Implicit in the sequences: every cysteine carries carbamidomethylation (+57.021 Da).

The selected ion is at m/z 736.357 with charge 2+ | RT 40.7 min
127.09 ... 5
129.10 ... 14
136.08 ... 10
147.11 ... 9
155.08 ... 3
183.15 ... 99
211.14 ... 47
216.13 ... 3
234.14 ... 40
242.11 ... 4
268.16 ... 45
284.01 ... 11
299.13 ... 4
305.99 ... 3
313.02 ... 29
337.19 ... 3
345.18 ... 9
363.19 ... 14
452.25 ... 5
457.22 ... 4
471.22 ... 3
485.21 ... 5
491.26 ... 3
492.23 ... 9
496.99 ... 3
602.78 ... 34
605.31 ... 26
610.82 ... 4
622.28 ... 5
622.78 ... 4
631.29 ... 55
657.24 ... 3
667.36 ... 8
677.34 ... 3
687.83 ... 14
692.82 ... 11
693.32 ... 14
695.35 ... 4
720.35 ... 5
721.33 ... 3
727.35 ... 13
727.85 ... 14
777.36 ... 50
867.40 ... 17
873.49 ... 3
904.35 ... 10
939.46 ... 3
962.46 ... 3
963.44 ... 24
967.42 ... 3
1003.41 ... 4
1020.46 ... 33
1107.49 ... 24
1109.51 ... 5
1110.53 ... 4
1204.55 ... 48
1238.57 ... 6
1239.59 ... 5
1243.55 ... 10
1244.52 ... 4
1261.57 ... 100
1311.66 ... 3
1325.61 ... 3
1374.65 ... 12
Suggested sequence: PLGPSGWGDLEESK - 99%
Mods: none
Monoisotopic mass: 1470.6991 Da
Share of listed intensity explained: 86%
Cleavages seen: 13 of 13
Taxon: Homo sapiens
Order not fixed by the main ion series: none
Fragment matches: 127.09 int. GP-CO; 129.10 y1-H2O; 147.11 y1; 155.08 int. GP; 183.15 a2; 211.14 b2; 216.13 y2-H2O; 234.14 y2; 242.11 int. GPS; 268.16 b3; 299.13 int. GPSG; 345.18 y3-H2O; 363.19 y3; 452.25 b5; 485.21 int. PSGWG; 491.26 b6-H2O; 492.23 y4; 602.78 y11++; 605.31 y5; 622.28 y12-H2O++; 622.78 y12-NH3++; 631.29 y12++; 667.36 a7; 677.34 b7-H2O; 687.83 y13++; 695.35 b7; 720.35 y6; 727.35 parent-H2O++; 727.85 parent-NH3++; 777.36 y7; 867.40 b9; 963.44 y8; 1020.46 y9; 1107.49 y10; 1109.51 b11; 1204.55 y11; 1238.57 b12; 1243.55 y12-H2O; 1244.52 y12-NH3; 1261.57 y12; 1325.61 b13; 1374.65 y13

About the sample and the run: The sample comes from Homo sapiens. Fragmented by HCD.